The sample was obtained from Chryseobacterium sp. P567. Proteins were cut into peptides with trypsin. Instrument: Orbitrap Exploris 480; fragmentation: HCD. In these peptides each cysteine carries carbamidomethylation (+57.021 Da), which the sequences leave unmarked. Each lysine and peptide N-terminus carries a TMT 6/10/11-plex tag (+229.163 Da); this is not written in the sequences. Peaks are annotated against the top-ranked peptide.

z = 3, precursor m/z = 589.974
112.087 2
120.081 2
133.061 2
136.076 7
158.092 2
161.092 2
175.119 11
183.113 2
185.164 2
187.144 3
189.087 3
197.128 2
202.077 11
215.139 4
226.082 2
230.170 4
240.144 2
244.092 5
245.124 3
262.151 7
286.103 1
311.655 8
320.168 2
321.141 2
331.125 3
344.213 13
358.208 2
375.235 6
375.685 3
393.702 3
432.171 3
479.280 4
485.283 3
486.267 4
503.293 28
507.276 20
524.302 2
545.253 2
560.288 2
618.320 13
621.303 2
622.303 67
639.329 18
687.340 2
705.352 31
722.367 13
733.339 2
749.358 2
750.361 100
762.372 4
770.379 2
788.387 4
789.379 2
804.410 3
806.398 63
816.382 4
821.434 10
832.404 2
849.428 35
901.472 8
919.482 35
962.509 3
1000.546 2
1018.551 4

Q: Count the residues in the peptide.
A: Residue count: 13.

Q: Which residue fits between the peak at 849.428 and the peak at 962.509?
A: A residue mass of 113.084, that of leucine or isoleucine (L/I), matches the observed gap of 113.081.

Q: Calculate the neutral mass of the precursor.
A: Result 1766.900 Da; calc: (m/z − 1.00728) × 3.

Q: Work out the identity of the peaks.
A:
175.119 y1+
262.151 y2+
375.235 y3+
503.293 y4+
618.320 y5+
705.352 y6+
806.398 y7+
919.482 y8+
1018.551 y9+
344.213 b1+
507.276 b2+
622.303 b3+
750.361 b4+
849.428 b5+
962.509 b6+
158.092 y1-NH3+
245.124 y2-NH3+
358.208 y3-NH3+
485.283 y4-H2O+
486.267 y4-NH3+
687.340 y6-H2O+
788.387 y7-H2O+
789.379 y7-NH3+
901.472 y8-H2O+
1000.546 y9-H2O+
733.339 b4-NH3+
832.404 b5-NH3+
479.280 a2+
722.367 a4+
821.434 a5+
161.092 int. TS-CO
187.144 int. LT-CO
189.087 int. TS
197.128 int. LT-H2O
215.139 int. LT
244.092 int. DQ
331.125 int. SDQ
432.171 int. TSDQ
112.087 imm(R-NH3)
136.076 imm(Y)
230.170 intact tag

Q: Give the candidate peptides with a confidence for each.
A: NYDQVLTSDQLSR, probability 0.99

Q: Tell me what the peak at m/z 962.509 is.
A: That's b6+ at m/z 962.509, in other words the first 6 residues (NYDQVL), charge 1+.

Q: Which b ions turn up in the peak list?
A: b1, b2, b3, b4, b5 and b6.

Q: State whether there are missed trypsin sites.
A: Missed cleavages: none.